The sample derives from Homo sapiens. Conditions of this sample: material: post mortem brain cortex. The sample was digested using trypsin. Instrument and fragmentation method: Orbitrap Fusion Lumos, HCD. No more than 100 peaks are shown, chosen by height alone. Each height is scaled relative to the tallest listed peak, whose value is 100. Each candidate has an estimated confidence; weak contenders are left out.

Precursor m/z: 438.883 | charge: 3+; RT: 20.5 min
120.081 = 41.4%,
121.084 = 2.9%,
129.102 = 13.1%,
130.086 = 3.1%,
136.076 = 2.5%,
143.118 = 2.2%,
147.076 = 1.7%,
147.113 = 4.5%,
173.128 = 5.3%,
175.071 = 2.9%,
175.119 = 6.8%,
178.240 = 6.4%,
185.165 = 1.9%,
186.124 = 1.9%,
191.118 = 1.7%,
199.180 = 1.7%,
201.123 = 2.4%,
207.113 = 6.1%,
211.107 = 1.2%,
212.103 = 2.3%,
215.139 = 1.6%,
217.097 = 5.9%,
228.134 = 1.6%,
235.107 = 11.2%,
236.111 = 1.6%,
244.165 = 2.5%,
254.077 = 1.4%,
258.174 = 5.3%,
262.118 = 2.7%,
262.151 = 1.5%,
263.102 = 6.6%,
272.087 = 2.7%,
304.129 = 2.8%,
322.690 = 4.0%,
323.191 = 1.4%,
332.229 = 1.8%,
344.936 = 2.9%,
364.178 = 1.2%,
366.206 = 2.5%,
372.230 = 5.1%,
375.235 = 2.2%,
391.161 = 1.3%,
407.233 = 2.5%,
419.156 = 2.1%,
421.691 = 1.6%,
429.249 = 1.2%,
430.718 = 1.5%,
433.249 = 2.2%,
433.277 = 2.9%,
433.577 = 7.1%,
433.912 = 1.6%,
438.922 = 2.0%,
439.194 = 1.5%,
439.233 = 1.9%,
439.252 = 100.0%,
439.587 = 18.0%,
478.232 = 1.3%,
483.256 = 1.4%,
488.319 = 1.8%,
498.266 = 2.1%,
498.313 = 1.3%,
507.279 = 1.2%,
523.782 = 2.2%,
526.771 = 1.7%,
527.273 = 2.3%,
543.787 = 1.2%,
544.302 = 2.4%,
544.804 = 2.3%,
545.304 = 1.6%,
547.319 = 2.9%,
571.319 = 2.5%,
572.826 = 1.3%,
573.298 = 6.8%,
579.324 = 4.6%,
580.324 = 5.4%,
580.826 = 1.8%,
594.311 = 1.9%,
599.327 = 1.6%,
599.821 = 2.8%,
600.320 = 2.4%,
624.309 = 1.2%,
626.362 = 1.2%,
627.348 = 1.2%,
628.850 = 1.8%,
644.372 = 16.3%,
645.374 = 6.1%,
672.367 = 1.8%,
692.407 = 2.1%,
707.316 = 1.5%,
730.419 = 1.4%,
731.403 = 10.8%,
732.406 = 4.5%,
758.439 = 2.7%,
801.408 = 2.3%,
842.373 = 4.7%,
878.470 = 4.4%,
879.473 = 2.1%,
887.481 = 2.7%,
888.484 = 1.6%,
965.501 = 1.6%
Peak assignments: Imm-F = 120.08 | Imm-F iso1 = 121.08 | y1-H2O+ = 129.10 | y1-NH3+ = 130.09 | y1+ = 147.11 | a2+ = 235.11 | a2+ iso1 = 236.11 | b2+ = 263.10 | y6++ = 322.69 | y6++ iso1 = 323.19 | y3+ = 332.23 | y7++ = 366.21 | b4-H2O+ = 419.16 | y4+ = 433.28 | y9++ = 483.26 | int. PNTGK = 498.27 | y10++ = 526.77 | y10++ iso1 = 527.27 | y5+ = 547.32 | y6-H2O+ = 626.36 | y6-NH3+ = 627.35 | y6+ = 644.37 | y6+ iso1 = 645.37 | y7+ = 731.40 | y7+ iso1 = 732.41 | y8+ = 878.47 | y8+ iso1 = 879.47 | y9+ = 965.50
Matches:
1. FDSSFSPNTGKK [confident, 99%]
Chemical formula: C58H87N15O20 | Bond coverage: 9 of 11 | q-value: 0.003 | Protein's organism: Homo sapiens | Order taken from the database: F1-D2, G10-K11